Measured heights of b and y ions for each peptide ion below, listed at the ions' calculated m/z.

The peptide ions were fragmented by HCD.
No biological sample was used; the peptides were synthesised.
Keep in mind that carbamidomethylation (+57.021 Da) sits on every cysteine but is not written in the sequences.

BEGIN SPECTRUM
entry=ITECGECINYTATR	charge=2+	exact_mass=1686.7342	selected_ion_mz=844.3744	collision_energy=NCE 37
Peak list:
mz 175.1190 intens 34.0 <y1>
mz 215.1390 intens 20.0 <b2>
mz 276.1666 intens 19.0 <y2>
mz 347.2037 intens 31.0 <y3>
mz 448.2514 intens 55.0 <y4>
mz 611.3148 intens 38.0 <y5>
mz 725.3577 intens 100.0 <y6>
mz 838.4418 intens 57.0 <y7>
mz 998.4724 intens 100.0 <y8>
mz 1127.5150 intens 33.0 <y9>
mz 1184.5365 intens 98.0 <y10>
mz 1344.5671 intens 55.0 <y11>
mz 1473.6097 intens 20.0 <y12>
mz 1574.6573 intens 3.0 <y13>
END SPECTRUM

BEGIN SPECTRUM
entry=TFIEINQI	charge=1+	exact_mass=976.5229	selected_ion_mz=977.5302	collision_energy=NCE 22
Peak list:
mz 249.1234 intens 11.0 <b2>
mz 260.1605 intens 11.0 <y2>
mz 362.2074 intens 16.0 <b3>
mz 374.2034 intens 50.0 <y3>
mz 487.2875 intens 33.0 <y4>
mz 491.2500 intens 100.0 <b4>
mz 604.3341 intens 86.0 <b5>
mz 616.3301 intens 26.0 <y5>
mz 718.3770 intens 52.0 <b6>
mz 729.4141 intens 24.0 <y6>
mz 846.4356 intens 98.0 <b7>
END SPECTRUM

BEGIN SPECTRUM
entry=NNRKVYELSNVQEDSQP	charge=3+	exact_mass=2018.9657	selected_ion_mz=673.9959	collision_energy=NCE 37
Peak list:
mz 116.0706 intens 100.0 <y1>
mz 229.0931 intens 4.0 <b2>
mz 385.1942 intens 7.0 <b3>
mz 452.7354 intens 3.0 <b7 2+>
mz 509.2774 intens 7.0 <b8 2+>
mz 513.2892 intens 8.0 <b4>
mz 552.7935 intens 7.0 <b9 2+>
mz 609.8149 intens 34.0 <b10 2+>
mz 612.3576 intens 13.0 <b5>
mz 659.3491 intens 19.0 <b11 2+>
mz 723.3784 intens 8.0 <b12 2+>
mz 775.4210 intens 6.0 <b6>
mz 845.4132 intens 7.0 <b14 2+>
mz 904.4636 intens 16.0 <b7>
mz 1017.5476 intens 9.0 <b8>
mz 1104.5796 intens 4.0 <b9>
mz 1218.6226 intens 12.0 <b10>
mz 1317.6909 intens 5.0 <b11>
mz 1445.7495 intens 2.0 <b12>
END SPECTRUM

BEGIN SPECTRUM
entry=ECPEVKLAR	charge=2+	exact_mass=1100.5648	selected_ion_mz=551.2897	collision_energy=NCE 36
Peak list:
mz 175.1190 intens 19.0 <y1>
mz 246.1561 intens 6.0 <y2>
mz 290.0805 intens 10.0 <b2>
mz 358.2267 intens 2.0 <y6 2+>
mz 359.2401 intens 8.0 <y3>
mz 406.7531 intens 42.0 <y7 2+>
mz 486.7684 intens 6.0 <y8 2+>
mz 487.3351 intens 21.0 <y4>
mz 586.4035 intens 34.0 <y5>
mz 715.4461 intens 16.0 <y6>
mz 812.4988 intens 100.0 <y7>
END SPECTRUM